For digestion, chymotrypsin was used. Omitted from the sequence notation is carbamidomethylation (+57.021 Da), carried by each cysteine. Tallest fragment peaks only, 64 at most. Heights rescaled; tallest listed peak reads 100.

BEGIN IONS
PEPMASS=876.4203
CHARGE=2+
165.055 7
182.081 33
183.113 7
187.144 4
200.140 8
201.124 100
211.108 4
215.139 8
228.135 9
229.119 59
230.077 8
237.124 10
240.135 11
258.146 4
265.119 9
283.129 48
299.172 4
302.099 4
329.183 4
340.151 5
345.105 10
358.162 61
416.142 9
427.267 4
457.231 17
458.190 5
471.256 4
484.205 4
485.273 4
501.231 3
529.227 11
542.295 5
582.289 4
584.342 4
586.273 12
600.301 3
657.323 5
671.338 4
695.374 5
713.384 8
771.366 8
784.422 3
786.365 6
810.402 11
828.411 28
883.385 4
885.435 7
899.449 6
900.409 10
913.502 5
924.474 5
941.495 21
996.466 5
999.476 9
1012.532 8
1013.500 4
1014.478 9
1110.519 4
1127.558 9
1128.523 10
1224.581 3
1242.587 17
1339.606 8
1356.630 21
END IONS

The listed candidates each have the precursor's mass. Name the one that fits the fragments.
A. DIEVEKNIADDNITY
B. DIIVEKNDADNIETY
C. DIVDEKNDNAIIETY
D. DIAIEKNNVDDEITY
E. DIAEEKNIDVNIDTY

Answer: A
Matched fragment ions of the b and y series: 13 for A, 3 for B, 3 for C, 6 for D and 5 for E.

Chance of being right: 0.99
Identified fragments: 182.081 is y1+; 187.144 is internal IT-CO; 200.140 is internal NI-CO; 201.124 is a2+; 211.108 is b2-H2O+; 215.139 is internal IT; 228.135 is internal NI; 229.119 is b2+; 230.077 is internal DN; 240.135 is internal EK-H2O; 258.146 is internal EK; 265.119 is y2-H2O+; 283.129 is y2+; 299.172 is internal NIA; 302.099 is internal ADD; 329.183 is internal NIT; 340.151 is b3-H2O+; 345.105 is internal DDN; 358.162 is b3+; 416.142 is internal ADDN; 427.267 is internal KNIA; 457.231 is b4+; 458.190 is internal DDNI; 471.256 is b8++; 485.273 is internal EKNI; 586.273 is b5+; 810.402 is b7-H2O+; 828.411 is b7+; 913.502 is a8+; 924.474 is b8-NH3+; 941.495 is b8+; 1012.532 is b9+; 1127.558 is b10+; 1224.581 is b11-H2O+; 1242.587 is b11+; 1339.606 is b12-NH3+; 1356.630 is b12+